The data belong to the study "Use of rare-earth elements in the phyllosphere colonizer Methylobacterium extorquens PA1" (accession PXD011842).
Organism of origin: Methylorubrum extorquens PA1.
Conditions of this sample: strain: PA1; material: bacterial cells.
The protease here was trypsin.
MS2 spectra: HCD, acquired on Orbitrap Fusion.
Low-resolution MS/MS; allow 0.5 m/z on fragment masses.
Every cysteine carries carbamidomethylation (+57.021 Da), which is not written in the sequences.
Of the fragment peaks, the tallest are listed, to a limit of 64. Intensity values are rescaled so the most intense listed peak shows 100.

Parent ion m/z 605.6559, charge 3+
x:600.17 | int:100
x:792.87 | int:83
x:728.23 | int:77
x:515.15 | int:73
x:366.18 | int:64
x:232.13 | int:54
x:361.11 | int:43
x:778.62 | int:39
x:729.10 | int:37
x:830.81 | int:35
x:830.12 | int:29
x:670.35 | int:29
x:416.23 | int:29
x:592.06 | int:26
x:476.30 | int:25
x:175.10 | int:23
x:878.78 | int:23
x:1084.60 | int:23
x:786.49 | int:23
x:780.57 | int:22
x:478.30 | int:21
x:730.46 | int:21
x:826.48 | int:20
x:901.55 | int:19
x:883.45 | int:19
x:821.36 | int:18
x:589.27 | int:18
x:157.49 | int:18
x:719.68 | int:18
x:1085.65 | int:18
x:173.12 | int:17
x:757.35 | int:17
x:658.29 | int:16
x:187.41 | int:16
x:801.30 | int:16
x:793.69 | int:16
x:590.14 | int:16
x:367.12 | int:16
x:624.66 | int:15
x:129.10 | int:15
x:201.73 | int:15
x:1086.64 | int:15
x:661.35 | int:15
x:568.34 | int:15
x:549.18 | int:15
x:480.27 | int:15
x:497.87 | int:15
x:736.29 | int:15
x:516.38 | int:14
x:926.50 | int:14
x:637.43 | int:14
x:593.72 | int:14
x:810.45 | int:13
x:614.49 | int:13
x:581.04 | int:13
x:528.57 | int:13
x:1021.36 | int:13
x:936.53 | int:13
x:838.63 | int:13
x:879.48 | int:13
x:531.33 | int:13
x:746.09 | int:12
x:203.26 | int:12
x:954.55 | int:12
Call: RVGPVEFLGEVRDEGR
P(correct): 0.99
Mods: none; Chemical formula: C78H127N25O25; Calculated monoisotopic mass: 1813.9435 Da; Mass error: +1.3 ppm; Intensity explained: 35%; Bonds covered: 9 of 15; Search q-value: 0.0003; Protein match: Protein translocase subunit SecE (secE, A0A2N9ALB9); Species: Methylorubrum extorquens
Explained peaks:
ion	m/z
y1	175.10
y2	232.13
y3	361.11
y6++	366.18
y4	476.30
b9++	478.30
y10++	589.27
b12-H2O++	661.35
b12++	670.35
b13++	728.23
y14++	780.57
b14++	792.87
y15++	830.12
b10	1084.60
b10 13C	1085.65